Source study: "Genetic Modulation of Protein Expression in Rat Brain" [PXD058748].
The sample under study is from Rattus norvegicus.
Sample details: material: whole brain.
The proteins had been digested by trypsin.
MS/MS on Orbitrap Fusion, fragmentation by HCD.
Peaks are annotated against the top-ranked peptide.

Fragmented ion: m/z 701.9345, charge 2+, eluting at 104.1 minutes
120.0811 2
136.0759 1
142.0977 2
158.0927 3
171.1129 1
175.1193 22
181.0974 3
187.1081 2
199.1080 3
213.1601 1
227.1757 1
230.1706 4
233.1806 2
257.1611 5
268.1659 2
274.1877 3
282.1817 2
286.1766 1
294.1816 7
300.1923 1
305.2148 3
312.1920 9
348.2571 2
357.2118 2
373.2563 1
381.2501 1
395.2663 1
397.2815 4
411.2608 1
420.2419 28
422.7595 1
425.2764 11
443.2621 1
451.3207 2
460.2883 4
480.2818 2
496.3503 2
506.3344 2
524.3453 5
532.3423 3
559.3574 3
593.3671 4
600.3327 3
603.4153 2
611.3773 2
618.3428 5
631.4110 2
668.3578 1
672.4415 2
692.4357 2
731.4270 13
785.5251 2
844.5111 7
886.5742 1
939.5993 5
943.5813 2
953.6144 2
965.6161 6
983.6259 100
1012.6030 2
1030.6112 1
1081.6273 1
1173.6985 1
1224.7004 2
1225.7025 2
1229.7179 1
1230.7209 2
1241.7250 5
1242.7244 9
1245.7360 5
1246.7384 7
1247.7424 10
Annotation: y(1)+ at 175.12 | y(2)+ at 274.19 | y(3)+ at 373.26 | y(4)+ at 460.29 | y(5)+ at 559.36 | y(6)+ at 672.44 | y(7)+ at 785.53 | y(8)+ at 886.57 | y(9)+ at 983.63 | b(1)+ at 420.24 | b(3)+ at 618.34 | b(4)+ at 731.43 | b(5)+ at 844.51 | b(6)+ at 943.58 | b(7)+ at 1030.61 | y(1)-NH3+ at 158.09 | y(2)-NH3+ at 257.16 | y(4)-NH3+ at 443.26 | y(9)-H2O+ at 965.62 | b(3)-H2O+ at 600.33 | b(7)-H2O+ at 1012.60 | PT-CO internal at 171.11 | PT-H2O internal at 181.10 | VS internal at 187.11 | PT internal at 199.11 | LV internal at 213.16 | LL internal at 227.18 | VSV-H2O internal at 268.17 | LVS-H2O internal at 282.18 | VSV internal at 286.18 | PTL-H2O internal at 294.18 | LVS internal at 300.19 | PTL internal at 312.19 | PTLL internal at 425.28 | PTLLV internal at 524.35 | PTLLVS internal at 611.38 | whole tag at 305.21
Call: (tmtpro)-DPTLLVSVVR - very high, 99%
PTMs: a TMTpro tag on the N-terminus | Molecular formula: C57[13C]7H112N14[15N]2O18 | Calculated monoisotopic mass: 1401.8516 Da | Cleavages seen: 9 of 9 | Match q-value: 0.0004 | Protein: Exocyst complex component 3 (Exoc3, Q62825) | Species: Rattus norvegicus | Residues the ladder does not order: none